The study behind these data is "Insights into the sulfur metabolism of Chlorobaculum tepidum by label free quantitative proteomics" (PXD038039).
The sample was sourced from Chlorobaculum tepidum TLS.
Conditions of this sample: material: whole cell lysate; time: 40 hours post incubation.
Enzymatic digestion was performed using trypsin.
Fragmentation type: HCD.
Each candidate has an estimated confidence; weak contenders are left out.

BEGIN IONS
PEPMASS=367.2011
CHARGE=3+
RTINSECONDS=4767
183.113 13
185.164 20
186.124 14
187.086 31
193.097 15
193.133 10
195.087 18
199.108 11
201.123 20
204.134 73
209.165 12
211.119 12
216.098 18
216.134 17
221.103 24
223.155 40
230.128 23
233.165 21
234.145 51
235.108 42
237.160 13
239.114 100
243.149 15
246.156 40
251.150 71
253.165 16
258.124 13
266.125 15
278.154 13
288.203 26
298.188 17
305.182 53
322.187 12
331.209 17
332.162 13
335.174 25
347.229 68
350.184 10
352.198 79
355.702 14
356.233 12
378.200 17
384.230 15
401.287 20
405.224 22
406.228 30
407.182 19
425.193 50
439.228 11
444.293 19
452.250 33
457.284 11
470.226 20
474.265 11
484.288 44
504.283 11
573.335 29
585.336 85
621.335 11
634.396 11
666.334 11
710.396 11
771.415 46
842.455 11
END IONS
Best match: LSGAWTHLSK
Chance of being right: 0.99
PTMs: none; Theoretical neutral mass: 1098.5822 Da; Mass error: -0.7 ppm; Intensity explained: 32%; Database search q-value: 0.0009; Protein match: GTPase HflX (hflX, Q8KCN0); Precursor neutral mass: 1098.581 Da; Order taken from the database: L1-S2, S9-K10
Annotation: [(585.336, "y5"), (352.198, "int. THL"), (347.229, "y3"), (234.145, "y2"), (425.193, "int. WTH"), (771.415, "y6"), (484.288, "y4"), (201.123, "b2"), (407.182, "int. WTH-H2O"), (216.098, "int. SGA"), (216.134, "y2-H2O"), (183.113, "b2-H2O"), (842.455, "y7"), (439.228, "int. THLS")]